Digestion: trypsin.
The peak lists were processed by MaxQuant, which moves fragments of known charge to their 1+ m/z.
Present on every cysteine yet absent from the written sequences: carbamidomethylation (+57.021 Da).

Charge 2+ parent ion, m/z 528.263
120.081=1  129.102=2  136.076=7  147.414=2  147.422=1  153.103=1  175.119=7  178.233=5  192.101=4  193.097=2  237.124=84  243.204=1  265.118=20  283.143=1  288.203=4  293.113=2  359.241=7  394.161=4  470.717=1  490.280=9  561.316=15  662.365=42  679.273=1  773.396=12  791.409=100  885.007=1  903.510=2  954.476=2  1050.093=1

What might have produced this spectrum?
TYETAMAIR, 0.99

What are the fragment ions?
Imm-Y (136.08) | y1 (175.12) | a2 (237.12) | b2 (265.12) | y2 (288.20) | int YE (293.11) | y3 (359.24) | b3 (394.16) | y4 (490.28) | y5 (561.32) | y6 (662.37) | b6-H2O (679.27) | y7-H2O (773.40) | y7 (791.41) | y8 (954.48)

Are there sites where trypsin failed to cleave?
No, none.

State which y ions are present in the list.
y1, y2, y3, y4, y5, y6, y7 and y8.

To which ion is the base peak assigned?
The annotation at m/z 791.409 is y7, which stands for the last 7 residues (ETAMAIR), charge 1+.